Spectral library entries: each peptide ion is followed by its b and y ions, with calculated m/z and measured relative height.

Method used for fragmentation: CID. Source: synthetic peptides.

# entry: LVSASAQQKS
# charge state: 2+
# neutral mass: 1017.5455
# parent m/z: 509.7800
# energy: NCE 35
213.160,260 = b2 | 234.145,30 = y2 | 300.192,60 = b3 | 362.203,50 = y3 | 371.229,50 = b4 | 403.704,120 = y8(2+) | 453.238,50 = y9(2+) | 457.259,310 = b9(2+) |
458.261,120 = b5 | 490.262,80 = y4 | 529.298,60 = b6 | 561.299,90 = y5 | 648.331,200 = y6 | 657.357,80 = b7 | 719.368,80 = y7 | 785.415,170 = b8 |
806.400,1000 = y8 | 905.469,10 = y9
//

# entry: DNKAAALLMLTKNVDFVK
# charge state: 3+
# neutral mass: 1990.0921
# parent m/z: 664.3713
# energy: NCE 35
246.181,26 = y2 | 286.145,13 = b6(2+) | 342.687,26 = b7(2+) | 358.172,132 = b3 | 393.250,158 = y3 | 399.229,13 = b8(2+) | 425.245,26 = y7(2+) | 429.209,105 = b4 |
464.750,13 = b9(2+) | 475.769,26 = y8(2+) | 500.246,66 = b5 | 508.277,39 = y4 | 521.292,26 = b10(2+) | 532.311,53 = y9(2+) | 571.283,53 = b6 | 571.816,26 = b11(2+) |
597.831,39 = y10(2+) | 607.345,145 = y5 | 635.863,26 = b12(2+) | 654.373,66 = y11(2+) | 684.367,53 = b7 | 692.884,26 = b13(2+) | 710.915,66 = y12(2+) | 721.388,118 = y6 |
742.419,26 = b14(2+) | 746.434,303 = y13(2+) | 781.952,882 = y14(2+) | 797.452,53 = b8 | 799.932,158 = b15(2+) | 817.471,1000 = y15(2+) | 849.483,53 = y7 | 873.466,132 = b16(2+) |
881.518,53 = y16(2+) | 923.001,53 = b17(2+) | 928.492,53 = b9 | 938.540,13 = y17(2+) | 950.531,79 = y8 | 1041.576,13 = b10 | 1063.615,39 = y9 | 1142.624,13 = b11 |
1194.655,26 = y10
//

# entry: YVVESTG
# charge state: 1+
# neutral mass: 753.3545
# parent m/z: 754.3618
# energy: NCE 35
263.139,121 = b2 | 264.119,22 = y3 | 362.207,132 = b3 | 393.162,187 = y4 | 491.250,835 = b4 | 492.230,341 = y5 | 578.282,626 = b5 | 591.298,11 = y6 |
679.330,1000 = b6
//

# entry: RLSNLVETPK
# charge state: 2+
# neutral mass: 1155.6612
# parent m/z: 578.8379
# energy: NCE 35
244.166,488 = y2 | 345.213,279 = y3 | 457.259,23 = b8(2+) | 471.267,47 = b4 | 474.256,70 = y4 | 584.352,47 = b5 | 683.420,279 = b6 | 812.462,674 = b7 |
913.510,1000 = b8 | 1000.567,47 = y9
//

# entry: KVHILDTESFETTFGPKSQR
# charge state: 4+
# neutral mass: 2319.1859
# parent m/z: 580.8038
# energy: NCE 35
175.119,20 = y1 | 228.171,10 = b2 | 296.202,30 = b5(2+) | 303.178,20 = y2 | 308.182,10 = y5(2+) | 312.843,10 = b8(3+) | 336.693,20 = y6(2+) | 341.854,10 = b9(3+) |
353.716,90 = b6(2+) | 365.230,30 = b3 | 390.210,40 = y3 | 390.877,10 = b10(3+) | 404.240,80 = b7(2+) | 410.227,50 = y7(2+) | 433.891,120 = b11(3+) | 460.751,140 = y8(2+) |
462.233,80 = y12(3+) | 467.573,20 = b12(3+) | 468.761,340 = b8(2+) | 478.314,70 = b4 | 501.256,30 = b13(3+) | 505.248,40 = y13(3+) | 511.275,400 = y9(2+) | 512.277,350 = b9(2+) |
518.305,30 = y4 | 538.930,60 = y14(3+) | 550.279,50 = b14(3+) | 569.286,100 = b15(3+) | 585.811,30 = b10(2+) | 591.398,60 = b5 | 601.637,30 = b16(3+) | 615.357,60 = y5 |
644.335,40 = b17(3+) | 649.330,490 = y11(2+) | 650.333,230 = b11(2+) | 652.662,60 = y17(3+) | 672.379,60 = y6 | 673.346,50 = b18(3+) | 692.846,1000 = y12(2+) | 698.348,80 = y18(3+) |
700.856,50 = b12(2+) | 706.425,120 = b6 | 716.032,50 = b19(3+) | 731.371,250 = y19(3+) | 757.368,240 = y13(2+) | 807.472,150 = b7 | 819.447,40 = y7 | 824.914,30 = b14(2+) |
865.405,180 = y15(2+) | 901.952,20 = b16(2+) | 920.495,10 = y8 | 921.947,10 = y16(2+) | 936.515,70 = b8 | 1023.547,30 = b9 | 1047.019,20 = y18(2+)
//

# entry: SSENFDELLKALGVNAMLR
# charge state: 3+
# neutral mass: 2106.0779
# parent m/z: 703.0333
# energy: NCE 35
304.114,20 = b3 | 418.157,20 = b4 | 536.818,70 = y10(2+) | 565.225,50 = b5 | 593.360,140 = y11(2+) | 604.324,10 = y5 | 649.902,150 = y12(2+) | 674.343,130 = b12(2+) |
680.252,30 = b6 | 714.424,150 = y13(2+) | 771.937,430 = y14(2+) | 845.471,260 = y15(2+) | 902.493,1000 = y16(2+) | 967.014,350 = y17(2+) | 1010.530,40 = y18(2+)
//

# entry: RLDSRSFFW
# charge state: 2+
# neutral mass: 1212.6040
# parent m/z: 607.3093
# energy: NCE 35
205.097,100 = y1 | 270.192,60 = b2 | 314.680,70 = b5(2+) | 352.166,80 = y2 | 358.196,50 = b6(2+) | 385.219,760 = b3 | 431.730,70 = b7(2+) | 472.251,30 = b4 |
505.264,230 = b8(2+) | 586.266,40 = y4 | 628.353,20 = b5 | 742.367,20 = y5 | 829.399,1000 = y6 | 944.426,70 = y7 | 1009.521,40 = b8 | 1057.510,70 = y8
//

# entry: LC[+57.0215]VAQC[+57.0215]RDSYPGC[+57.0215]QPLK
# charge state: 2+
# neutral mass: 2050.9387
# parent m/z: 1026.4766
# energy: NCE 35
357.250,120 = y3 | 444.228,20 = b4 | 572.286,10 = b5 | 582.771,10 = y10(2+) | 645.339,40 = y5 | 702.360,30 = y6 | 732.317,10 = b6 | 740.837,20 = y12(2+) |
784.326,10 = b13(2+) | 799.413,750 = y7 | 804.867,20 = y13(2+) | 840.385,60 = y14(2+) | 848.355,30 = b14(2+) | 888.418,70 = b7 | 889.919,40 = y15(2+) | 896.882,30 = b15(2+) |
953.424,40 = b16(2+) | 962.476,200 = y8 | 969.935,40 = y16(2+) | 1003.445,350 = b8 | 1049.508,240 = y9 | 1090.477,80 = b9 | 1164.535,40 = y10 | 1253.540,1000 = b10 |
1320.636,30 = y11 | 1350.593,40 = b11 | 1407.614,60 = b12 | 1480.667,40 = y12 | 1567.645,100 = b13 | 1608.726,20 = y13 | 1679.763,30 = y14 | 1695.704,390 = b14
//

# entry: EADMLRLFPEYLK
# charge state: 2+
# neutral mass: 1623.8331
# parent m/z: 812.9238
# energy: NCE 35
260.197,50 = y2 | 316.114,20 = b3 | 358.673,10 = b6(2+) | 398.716,20 = y6(2+) | 423.260,240 = y3 | 447.154,10 = b4 | 455.258,30 = y7(2+) | 488.750,10 = b8(2+) |
533.308,10 = y8(2+) | 537.276,30 = b9(2+) | 552.303,80 = y4 | 560.238,30 = b5 | 589.850,20 = y9(2+) | 601.797,240 = b10(2+) | 649.356,660 = y5 | 655.370,630 = y10(2+) |
683.329,450 = b11(2+) | 712.884,170 = y11(2+) | 716.340,160 = b6 | 739.871,60 = b12(2+) | 748.403,290 = y12(2+) | 796.424,210 = y6 | 829.424,150 = b7 | 909.508,180 = y7 |
976.492,1000 = b8 | 1065.609,70 = y8 | 1073.545,60 = b9 | 1178.693,50 = y9 | 1202.587,560 = b10 | 1309.734,10 = y10 | 1365.651,440 = b11 | 1478.735,510 = b12 |
1495.798,20 = y12
//

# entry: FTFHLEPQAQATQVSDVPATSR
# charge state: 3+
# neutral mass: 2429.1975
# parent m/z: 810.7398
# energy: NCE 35
363.199,10 = y3 | 434.236,10 = y4 | 530.275,10 = y10(2+) | 531.289,740 = y5 | 533.251,30 = b4 | 536.267,20 = b9(2+) | 580.799,20 = y11(2+) | 600.296,60 = b10(2+) |
630.357,160 = y6 | 635.814,60 = b11(2+) | 646.335,20 = b5 | 680.347,30 = y13(2+) | 686.338,70 = b12(2+) | 715.865,10 = y14(2+) | 745.384,210 = y7 | 750.367,370 = b13(2+) |
775.377,120 = b6 | 779.895,10 = y15(2+) | 799.902,280 = b14(2+) | 828.421,110 = y16(2+) | 832.416,610 = y8 | 843.418,230 = b15(2+) | 892.942,30 = y17(2+) | 900.931,240 = b16(2+) |
931.484,270 = y9 | 949.484,10 = y18(2+) | 950.465,1000 = b17(2+) | 998.992,10 = b18(2+) | 1000.489,40 = b8 | 1034.510,40 = b19(2+) | 1059.543,80 = y10 | 1071.526,40 = b9 |
1085.034,70 = b20(2+) | 1128.550,20 = b21(2+) | 1160.591,60 = y11 | 1199.584,50 = b10 | 1231.628,30 = y12 | 1270.621,40 = b11 | 1371.669,20 = b12
//

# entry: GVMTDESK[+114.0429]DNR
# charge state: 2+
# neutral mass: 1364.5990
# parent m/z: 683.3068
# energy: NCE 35
288.138,40 = b3 | 289.162,280 = y2 | 389.185,80 = b4 | 404.189,150 = y3 | 431.704,20 = y6(2+) | 489.218,30 = y7(2+) | 504.212,60 = b5 | 539.742,340 = y8(2+) |
596.251,180 = b10(2+) | 605.262,1000 = y9(2+) | 633.255,60 = b6 | 646.327,180 = y4 | 654.796,90 = y10(2+) | 720.287,30 = b7 | 733.359,400 = y5 | 862.401,270 = y6 |
962.425,100 = b8 | 977.428,330 = y7 | 1077.452,250 = b9 | 1078.476,440 = y8 | 1191.495,60 = b10 | 1209.516,60 = y9
//

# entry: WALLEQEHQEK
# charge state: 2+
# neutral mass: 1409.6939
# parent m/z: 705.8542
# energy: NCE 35
258.124,337 = b2 | 276.155,75 = y2 | 371.208,363 = b3 | 404.214,75 = y3 | 464.212,62 = y7(2+) | 484.292,62 = b4 | 504.251,38 = b8(2+) | 520.754,162 = y8(2+) |
541.273,238 = y4 | 568.280,137 = b9(2+) | 577.296,1000 = y9(2+) | 612.815,300 = y10(2+) | 613.334,150 = b5 | 632.801,125 = b10(2+) | 670.315,425 = y5 | 741.393,50 = b6 |
798.374,413 = y6 | 870.436,88 = b7 | 927.417,737 = y7 | 1007.495,300 = b8 | 1040.501,550 = y8 | 1135.553,162 = b9 | 1153.585,300 = y9 | 1224.622,38 = y10 |
1264.596,137 = b10
//

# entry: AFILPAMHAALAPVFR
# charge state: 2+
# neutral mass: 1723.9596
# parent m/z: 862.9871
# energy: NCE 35
332.197,130 = b3 | 445.281,40 = b4 | 491.285,30 = y9(2+) | 518.309,250 = y4 | 556.805,20 = y10(2+) | 589.346,200 = y5 | 592.324,10 = y11(2+) | 613.371,20 = b6 |
640.850,620 = y12(2+) | 697.392,270 = y13(2+) | 702.430,110 = y6 | 744.411,60 = b7 | 753.934,100 = y14(2+) | 773.467,220 = y7 | 827.469,20 = y15(2+) | 844.504,240 = y8 |
881.470,70 = b8 | 952.507,110 = b9 | 981.563,320 = y9 | 1023.544,70 = b10 | 1112.603,100 = y10 | 1136.629,150 = b11 | 1183.641,60 = y11 | 1207.666,210 = b12 |
1280.693,1000 = y12 | 1393.777,50 = y13 | 1403.787,10 = b14 | 1550.855,20 = b15
//

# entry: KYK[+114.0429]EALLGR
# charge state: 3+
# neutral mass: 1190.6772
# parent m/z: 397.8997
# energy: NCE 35
173.116,100 = y3(2+) | 175.119,30 = y1 | 229.658,100 = y4(2+) | 232.140,450 = y2 | 265.176,30 = y5(2+) | 267.655,10 = b3(2+) | 292.166,40 = b2 | 329.698,30 = y6(2+) |
332.177,70 = b4(2+) | 345.224,1000 = y3 | 367.695,370 = b5(2+) | 424.237,580 = b6(2+) | 450.767,20 = y7(2+) | 458.309,370 = y4 | 480.779,350 = b7(2+) | 509.290,20 = b8(2+) |
529.346,100 = y5 | 534.303,50 = b3 | 658.388,30 = y6 | 663.346,40 = b4 | 734.383,100 = b5 | 847.467,80 = b6
//